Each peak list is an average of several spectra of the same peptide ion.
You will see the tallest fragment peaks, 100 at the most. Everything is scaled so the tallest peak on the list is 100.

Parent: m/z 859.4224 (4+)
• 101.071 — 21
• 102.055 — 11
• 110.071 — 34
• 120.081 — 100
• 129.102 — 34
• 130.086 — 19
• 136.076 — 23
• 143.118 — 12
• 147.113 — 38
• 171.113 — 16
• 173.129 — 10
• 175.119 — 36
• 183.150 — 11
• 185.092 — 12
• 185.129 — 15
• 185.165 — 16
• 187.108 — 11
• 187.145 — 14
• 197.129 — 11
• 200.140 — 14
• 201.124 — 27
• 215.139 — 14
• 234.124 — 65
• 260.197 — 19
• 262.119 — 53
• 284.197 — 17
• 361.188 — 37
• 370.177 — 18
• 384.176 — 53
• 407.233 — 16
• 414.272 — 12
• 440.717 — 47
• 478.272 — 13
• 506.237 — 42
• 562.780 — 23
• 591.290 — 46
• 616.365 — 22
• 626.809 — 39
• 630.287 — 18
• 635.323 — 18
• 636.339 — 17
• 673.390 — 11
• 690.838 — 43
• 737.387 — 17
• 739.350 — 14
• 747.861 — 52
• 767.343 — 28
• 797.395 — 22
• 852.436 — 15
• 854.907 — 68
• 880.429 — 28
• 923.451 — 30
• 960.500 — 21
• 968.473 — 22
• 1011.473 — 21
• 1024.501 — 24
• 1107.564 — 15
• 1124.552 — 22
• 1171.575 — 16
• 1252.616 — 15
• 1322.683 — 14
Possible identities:
1) REAEGSHIMLGAQNVDLNLSGAFTGETSAAM(ox)LK (prob. 99%)
Matched intensity: 73% | Protein match: Triosephosphate isomerase (tpiA, P0A858) | Residues: 52-84
Fragment annotation:
- imm. Q, 101.071
- imm. E, 102.055
- imm. H, 110.071
- imm. F, 120.081
- y1-H2O+, 129.102
- y1-NH3+, 130.086
- LG-CO internal, 143.118
- y1+, 147.113
- LG internal, 171.113
- LS-CO internal, 173.129
- LS internal, 201.124
- y2+, 260.197
- b7++, 384.176
- y3+, 407.233
- y4-CH4SO+, 414.272
- b8++, 440.717
- y4+, 478.272
- b9++, 506.237
- b10++, 562.780
- b11++, 591.290
- b12++, 626.809
- b6+, 630.287
- y6+, 636.339
- y7-CH4SO+, 673.390
- b13++, 690.838
- y7+, 737.387
- b14-NH3++, 739.350
- b14++, 747.861
- b7+, 767.343
- b15++, 797.395
- a8+, 852.436
- b16++, 854.907
- b8+, 880.429
- y9+, 923.451
- y10-CH4SO+, 960.500
- b18++, 968.473
- b9+, 1011.473
- y10+, 1024.501
- y11-CH4SO+, 1107.564
- b10+, 1124.552
- y11+, 1171.575
- b12+, 1252.616

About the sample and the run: Derived from Escherichia coli. Fragmentation method: HCD.